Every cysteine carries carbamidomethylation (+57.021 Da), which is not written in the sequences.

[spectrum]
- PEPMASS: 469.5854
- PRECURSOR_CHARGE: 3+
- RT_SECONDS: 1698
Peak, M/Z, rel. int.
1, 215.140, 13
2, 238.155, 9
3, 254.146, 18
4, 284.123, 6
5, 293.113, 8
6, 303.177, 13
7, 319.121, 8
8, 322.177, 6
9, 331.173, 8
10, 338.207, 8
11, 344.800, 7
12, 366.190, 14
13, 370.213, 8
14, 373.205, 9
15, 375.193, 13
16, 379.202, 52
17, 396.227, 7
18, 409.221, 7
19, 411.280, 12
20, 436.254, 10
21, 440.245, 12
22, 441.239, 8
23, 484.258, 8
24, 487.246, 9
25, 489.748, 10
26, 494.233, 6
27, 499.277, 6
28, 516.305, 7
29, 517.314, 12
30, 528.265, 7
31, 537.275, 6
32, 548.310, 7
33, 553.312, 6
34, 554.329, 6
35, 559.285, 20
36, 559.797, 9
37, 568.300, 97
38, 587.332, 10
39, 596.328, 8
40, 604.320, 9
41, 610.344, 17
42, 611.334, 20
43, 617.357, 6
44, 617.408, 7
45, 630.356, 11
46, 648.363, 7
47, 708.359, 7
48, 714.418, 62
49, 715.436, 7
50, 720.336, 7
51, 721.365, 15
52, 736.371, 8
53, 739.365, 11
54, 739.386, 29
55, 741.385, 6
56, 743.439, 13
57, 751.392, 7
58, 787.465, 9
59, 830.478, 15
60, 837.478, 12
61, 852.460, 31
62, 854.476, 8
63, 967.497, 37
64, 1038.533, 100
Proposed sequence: LSAPADLEGHLGAR - 0.99
Modifications: none; Precursor error: +2.1 ppm; Intensity explained: 50%; Observed mass: 1405.734 Da
Explained peaks:
y10: 1038.533
y11^2: 568.300
y11^3: 379.202
y9: 967.497
y8: 852.460
y7: 739.386
y11-18^2: 559.285
b3-18: 254.146
y6: 610.344
y7-18: 721.365
y3: 303.177
b5: 440.245
b10-18^2: 487.246
y9^2: 484.258
b6-18: 537.275
internal PAD: 284.123
y5: 553.312

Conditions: The biological source of the sample is Brucella abortus. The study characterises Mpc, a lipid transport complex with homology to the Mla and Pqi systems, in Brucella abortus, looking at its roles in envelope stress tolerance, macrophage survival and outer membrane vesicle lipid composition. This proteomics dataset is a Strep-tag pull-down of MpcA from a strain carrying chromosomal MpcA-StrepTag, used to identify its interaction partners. Experimental condition: material: cell lysate; extract: Strep-tag affinity pull-down of MpcA (MagStrep XT beads). Digest: trypsin. Mass spectrometer: timsTOF Pro.